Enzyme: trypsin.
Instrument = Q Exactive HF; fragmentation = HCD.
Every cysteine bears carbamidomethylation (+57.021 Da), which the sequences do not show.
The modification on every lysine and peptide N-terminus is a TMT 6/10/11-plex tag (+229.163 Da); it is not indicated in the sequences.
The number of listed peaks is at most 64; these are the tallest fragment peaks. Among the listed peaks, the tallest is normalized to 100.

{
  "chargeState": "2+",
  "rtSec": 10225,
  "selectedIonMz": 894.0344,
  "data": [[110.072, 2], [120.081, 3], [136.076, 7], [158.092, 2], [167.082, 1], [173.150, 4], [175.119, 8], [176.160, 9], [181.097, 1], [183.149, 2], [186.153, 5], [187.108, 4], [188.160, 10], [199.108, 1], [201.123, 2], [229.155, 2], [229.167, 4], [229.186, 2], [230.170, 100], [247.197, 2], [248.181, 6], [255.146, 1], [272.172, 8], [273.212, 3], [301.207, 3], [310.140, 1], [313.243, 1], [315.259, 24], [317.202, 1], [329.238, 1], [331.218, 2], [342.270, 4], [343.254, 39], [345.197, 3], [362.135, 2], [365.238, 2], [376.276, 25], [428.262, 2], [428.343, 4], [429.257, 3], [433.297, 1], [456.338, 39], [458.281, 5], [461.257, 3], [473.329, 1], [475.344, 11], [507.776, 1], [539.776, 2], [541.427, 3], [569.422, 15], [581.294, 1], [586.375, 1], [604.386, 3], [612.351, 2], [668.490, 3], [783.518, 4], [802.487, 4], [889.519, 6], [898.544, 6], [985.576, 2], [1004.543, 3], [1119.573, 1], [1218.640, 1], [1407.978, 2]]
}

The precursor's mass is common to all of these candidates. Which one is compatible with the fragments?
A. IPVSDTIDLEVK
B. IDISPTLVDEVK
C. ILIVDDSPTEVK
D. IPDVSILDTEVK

C fits best. Matched b and y ions stand at 4 for A, 5 for B, 15 for C and 4 for D.

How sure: confident
Labelled peaks: int. PT-18 at 181.097, int. PT at 199.108, whole tag at 230.170, a1 at 315.259, b1 at 343.254, y1 at 376.276, a2 at 428.343, b2 at 456.338, y2 at 475.344, a3 at 541.427, b3 at 569.422, y3-18 at 586.375, y3 at 604.386, b4 at 668.490, b5 at 783.518, y5 at 802.487, y6 at 889.519, b6 at 898.544, b7 at 985.576, y7 at 1004.543, y8 at 1119.573, y9 at 1218.640